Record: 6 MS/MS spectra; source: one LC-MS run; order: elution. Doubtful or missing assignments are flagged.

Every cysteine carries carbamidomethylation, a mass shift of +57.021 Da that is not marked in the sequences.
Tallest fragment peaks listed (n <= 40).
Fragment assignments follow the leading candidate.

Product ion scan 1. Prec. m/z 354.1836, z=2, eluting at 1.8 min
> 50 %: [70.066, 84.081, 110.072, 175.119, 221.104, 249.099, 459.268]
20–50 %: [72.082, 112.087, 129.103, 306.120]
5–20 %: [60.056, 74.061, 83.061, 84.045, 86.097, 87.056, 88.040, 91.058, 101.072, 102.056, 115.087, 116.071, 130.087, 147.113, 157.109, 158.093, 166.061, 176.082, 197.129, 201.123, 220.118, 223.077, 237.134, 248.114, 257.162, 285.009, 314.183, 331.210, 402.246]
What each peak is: 175.119 -> y1 | 331.210 -> y3 | 402.246 -> y4 | 459.268 -> y5 | 249.099 -> b2 | 306.120 -> b3 | 157.109 -> y1-H2O | 158.093 -> y1-NH3 | 257.162 -> y2-NH3 | 314.183 -> y3-NH3 | 84.045 -> a1 | 221.104 -> a2 | 72.082 -> imm. V | 101.072 -> imm. Q | 110.072 -> imm. H | 112.087 -> imm. R-NH3
ID: [-17.0265]-QHGAGVR (prob. 0.95)
Source protein: Cerebellar degeneration-related protein 2-like (CDR2L, Q86X02) | Position in protein: 376-382 | Species: Homo sapiens | Order taken from the database: Q1-H2, G5-V6

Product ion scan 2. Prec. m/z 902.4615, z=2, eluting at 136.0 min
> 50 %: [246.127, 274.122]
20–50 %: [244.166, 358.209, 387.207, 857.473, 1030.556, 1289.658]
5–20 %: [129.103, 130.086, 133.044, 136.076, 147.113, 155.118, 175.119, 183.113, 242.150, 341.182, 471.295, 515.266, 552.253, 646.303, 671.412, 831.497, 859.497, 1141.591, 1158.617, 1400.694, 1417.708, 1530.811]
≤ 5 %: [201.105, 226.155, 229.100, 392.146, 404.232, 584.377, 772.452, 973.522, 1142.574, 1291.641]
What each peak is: 147.113 -> y1 | 244.166 -> y2 | 358.209 -> y3 | 471.295 -> y4 | 584.377 -> y5 | 671.412 -> y6 | 772.452 -> y7 | 859.497 -> y8 | 973.522 -> y9 | 1030.556 -> y10 | 1158.617 -> y11 | 1289.658 -> y12 | 1417.708 -> y13 | 1530.811 -> y14 | 274.122 -> b2 | 387.207 -> b3 | 515.266 -> b4 | 646.303 -> b5 | 129.103 -> y1-H2O | 130.086 -> y1-NH3 | 226.155 -> y2-H2O | 341.182 -> y3-NH3 | 1141.591 -> y11-NH3 | 1400.694 -> y13-NH3 | 133.044 -> a1 | 246.127 -> a2 | 242.150 -> internal IQ
ID: CIIQMQGNSTSIINPK (prob. 0.99)
Source protein: Kinesin-like protein KIF1B (KIF1B, O60333) | Position in protein: 26-41 | Species: Homo sapiens | Order taken from the database: C1-I2

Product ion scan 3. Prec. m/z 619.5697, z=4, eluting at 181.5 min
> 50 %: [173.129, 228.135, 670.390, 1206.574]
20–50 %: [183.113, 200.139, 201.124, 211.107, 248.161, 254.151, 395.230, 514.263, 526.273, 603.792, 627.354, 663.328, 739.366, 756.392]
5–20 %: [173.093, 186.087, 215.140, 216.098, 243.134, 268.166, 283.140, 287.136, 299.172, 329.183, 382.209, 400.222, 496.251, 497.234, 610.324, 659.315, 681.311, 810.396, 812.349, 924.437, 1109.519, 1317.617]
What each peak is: 248.161 -> y2 | 395.230 -> y3 | 526.273 -> y4 | 663.328 -> y5 | 810.396 -> y6 | 924.437 -> y7 | 1109.519 -> y9 | 1206.574 -> y10 | 603.792 -> y10++ | 228.135 -> b2 | 299.172 -> b3 | 400.222 -> b4 | 514.263 -> b5 | 627.354 -> b6 | 756.392 -> b7 | 1317.617 -> y11-NH3 | 659.315 -> y11-NH3++ | 211.107 -> b2-NH3 | 382.209 -> b4-H2O | 496.251 -> b5-H2O | 497.234 -> b5-NH3 | 610.324 -> b6-NH3 | 739.366 -> b7-NH3 | 200.139 -> a2 | 173.093 -> internal AT | 173.129 -> internal TV-CO | 183.113 -> internal TV-H2O | 186.087 -> internal NA | 201.124 -> internal TV | 215.140 -> internal IE-CO | 216.098 -> internal TN | 243.134 -> internal IE | 283.140 -> internal QPG | 287.136 -> internal NAT | 329.183 -> internal TNI | 681.311 -> internal PGQNFH
ID: LNATNIELATVQPGQNFHMFTK selected as M+1 (prob. 0.90)
Source protein: Proteasome subunit alpha type-5 (PSMA5, P28066) | Position in protein: 210-231 | Species: Homo sapiens | Order taken from the database: L1-N2, L8-Q12, G14-Q15, T21-K22

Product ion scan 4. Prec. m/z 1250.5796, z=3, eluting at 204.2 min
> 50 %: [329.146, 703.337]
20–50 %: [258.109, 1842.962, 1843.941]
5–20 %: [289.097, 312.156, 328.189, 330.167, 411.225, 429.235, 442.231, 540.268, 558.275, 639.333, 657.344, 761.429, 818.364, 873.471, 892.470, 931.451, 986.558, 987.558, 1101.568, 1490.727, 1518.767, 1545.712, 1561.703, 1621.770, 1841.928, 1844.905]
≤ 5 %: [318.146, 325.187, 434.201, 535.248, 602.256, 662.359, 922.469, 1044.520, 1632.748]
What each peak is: 434.201 -> y4 | 535.248 -> y5 | 703.337 -> y7 | 818.364 -> y8 | 931.451 -> y9 | 1044.520 -> y10 | 1101.568 -> y11 | 1545.712 -> y15 | 1632.748 -> y16 | 258.109 -> b3 | 329.146 -> b4 | 442.231 -> b5 | 602.256 -> b6 | 1490.727 -> b15 | 289.097 -> internal CQ | 318.146 -> internal PGY
ID: DAAAICQPSAGVHIVM[+15.9949]PGYYSPESMGLLDPATSDGR (prob. 0.60); DAAAICQPSAGVHIVMPGYYSPESM[+15.9949]GLLDPATSDGR (prob. 0.25)
Same sequence; the site is what is uncertain.
Source protein: Glycerol-3-phosphate dehydrogenase, mitochondrial (GPD2, P43304) | Position in protein: 304-339 | Species: Homo sapiens

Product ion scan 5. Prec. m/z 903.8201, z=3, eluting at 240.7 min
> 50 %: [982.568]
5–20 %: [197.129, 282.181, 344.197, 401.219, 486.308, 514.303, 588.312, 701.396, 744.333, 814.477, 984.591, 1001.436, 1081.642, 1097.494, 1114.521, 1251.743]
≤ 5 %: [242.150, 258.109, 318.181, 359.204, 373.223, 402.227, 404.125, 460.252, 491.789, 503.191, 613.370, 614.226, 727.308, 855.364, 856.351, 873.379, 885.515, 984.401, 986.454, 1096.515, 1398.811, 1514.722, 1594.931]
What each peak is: 359.204 -> y3 | 460.252 -> y4 | 588.312 -> y5 | 701.396 -> y6 | 814.477 -> y7 | 885.515 -> y8 | 982.568 -> y9 | 491.789 -> y9++ | 1081.642 -> y10 | 1251.743 -> y12 | 1398.811 -> y13 | 1594.931 -> y15 | 242.150 -> b2 | 744.333 -> b6 | 1001.436 -> b8 | 1114.521 -> b9 | 1514.722 -> b13 | 727.308 -> b6-NH3 | 855.364 -> b7-NH3 | 984.401 -> b8-NH3 | 1096.515 -> b9-H2O | 1097.494 -> b9-NH3 | 197.129 -> internal PV | 258.109 -> internal QE | 282.181 -> internal PAI | 318.181 -> internal FGI | 344.197 -> internal PVF | 401.219 -> internal PVFG | 404.125 -> internal CEN | 503.191 -> internal CENV | 514.303 -> internal PVFGI | 613.370 -> internal PVFGIV
ID: LQCENVQEIPVFGIVPAIIQTPSR selected as M+1 (prob. 0.90)
Source protein: Disintegrin and metalloproteinase domain-containing protein 9 (ADAM9, Q13443) | Position in protein: 573-596 | Species: Homo sapiens | Order taken from the database: L1-Q2, C3-V6, Q7-E8, P10-V11, P22-R24

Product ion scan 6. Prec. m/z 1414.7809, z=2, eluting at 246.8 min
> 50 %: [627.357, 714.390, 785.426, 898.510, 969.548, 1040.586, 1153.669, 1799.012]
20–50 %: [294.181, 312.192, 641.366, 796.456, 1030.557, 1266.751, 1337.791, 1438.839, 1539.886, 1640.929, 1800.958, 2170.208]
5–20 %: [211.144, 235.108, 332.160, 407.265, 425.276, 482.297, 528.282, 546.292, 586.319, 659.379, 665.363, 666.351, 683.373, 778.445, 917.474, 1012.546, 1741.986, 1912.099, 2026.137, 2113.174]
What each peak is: 627.357 -> y6 | 714.390 -> y7 | 785.426 -> y8 | 898.510 -> y9 | 969.548 -> y10 | 1040.586 -> y11 | 1153.669 -> y12 | 1266.751 -> y13 | 1337.791 -> y14 | 1438.839 -> y15 | 1539.886 -> y16 | 1640.929 -> y17 | 1741.986 -> y18 | 1799.012 -> y19 | 1912.099 -> y20 | 2026.137 -> y21 | 2113.174 -> y22 | 235.108 -> b2 | 332.160 -> b3 | 546.292 -> b5 | 659.379 -> b6 | 917.474 -> b9 | 1030.557 -> b10 | 528.282 -> b5-H2O | 641.366 -> b6-H2O | 1012.546 -> b10-H2O | 211.144 -> internal PL | 294.181 -> internal PLT-H2O | 312.192 -> internal PLT | 425.276 -> internal PLTL | 482.297 -> internal PLTLG
ID: AYPLTLGSNIGTTTTAILAALASPGNALR (prob. 0.99)
Source protein: Sodium-dependent phosphate transport protein 2B (SLC34A2, O95436) | Position in protein: 454-482 | Species: Homo sapiens | Order taken from the database: A1-Y2, L4-T5, P24-R29

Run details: Sample origin: Homo sapiens. Recorded for this sample: material: cell line; strain: OVCAR3. Cleaved with trypsin. Fragmentation used: HCD.